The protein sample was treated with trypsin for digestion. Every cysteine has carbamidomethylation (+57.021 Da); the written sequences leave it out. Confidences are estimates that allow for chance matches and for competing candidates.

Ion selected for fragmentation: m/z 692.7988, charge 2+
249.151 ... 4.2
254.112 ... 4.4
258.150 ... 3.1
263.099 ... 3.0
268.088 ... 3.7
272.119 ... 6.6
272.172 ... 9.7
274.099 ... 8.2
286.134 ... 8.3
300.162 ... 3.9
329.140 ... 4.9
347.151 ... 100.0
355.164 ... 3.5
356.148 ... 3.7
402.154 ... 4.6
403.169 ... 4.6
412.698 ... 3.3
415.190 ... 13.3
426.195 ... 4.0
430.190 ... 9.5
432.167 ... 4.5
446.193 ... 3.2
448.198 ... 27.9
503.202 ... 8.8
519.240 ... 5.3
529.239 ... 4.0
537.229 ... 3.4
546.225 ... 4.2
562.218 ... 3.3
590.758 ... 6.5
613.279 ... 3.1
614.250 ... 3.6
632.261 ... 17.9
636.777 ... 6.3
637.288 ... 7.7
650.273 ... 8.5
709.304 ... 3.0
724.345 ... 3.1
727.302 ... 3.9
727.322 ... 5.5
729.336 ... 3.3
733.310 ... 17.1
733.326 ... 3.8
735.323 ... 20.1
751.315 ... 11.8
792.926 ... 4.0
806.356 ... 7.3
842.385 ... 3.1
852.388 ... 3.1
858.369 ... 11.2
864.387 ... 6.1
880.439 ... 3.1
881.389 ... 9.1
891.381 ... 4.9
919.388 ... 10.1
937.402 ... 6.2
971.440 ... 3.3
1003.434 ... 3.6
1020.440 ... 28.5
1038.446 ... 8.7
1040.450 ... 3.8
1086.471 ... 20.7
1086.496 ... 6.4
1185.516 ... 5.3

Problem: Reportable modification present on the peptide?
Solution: None to report.

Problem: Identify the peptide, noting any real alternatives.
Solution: DASGATFTWTPSSG
Estimated probability: 99%
Other candidates: none close

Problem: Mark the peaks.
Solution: 347.151 (y4), 448.198 (y5 +T), 735.323 (y7 +TW), 274.099 (b3 +DAS), 402.154 (b5 +GA), 503.202 (b6 +T), 650.273 (b7 +F), 751.315 (b8 +T), 937.402 (b9 +W), 1038.446 (b10 +T), 329.140 (y4-18), 430.190 (y5-18), 864.387 (y8-18), 632.261 (b7-18), 733.310 (b8-18), 919.388 (b9-18), 1020.440 (b10-18), 254.112 (internal PSS-18), 272.119 (internal PSS), 286.134 (internal TPS)

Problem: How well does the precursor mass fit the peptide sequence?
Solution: By calculation the m/z is 692.8044, which means an error of -8.1 ppm.

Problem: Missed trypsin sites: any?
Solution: No missed cleavages.

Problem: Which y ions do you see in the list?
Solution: y4, y5 and y7.

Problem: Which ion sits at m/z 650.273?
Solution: m/z 650.273 corresponds to b7, i.e. the first 7 residues (DASGATF), charge 1+.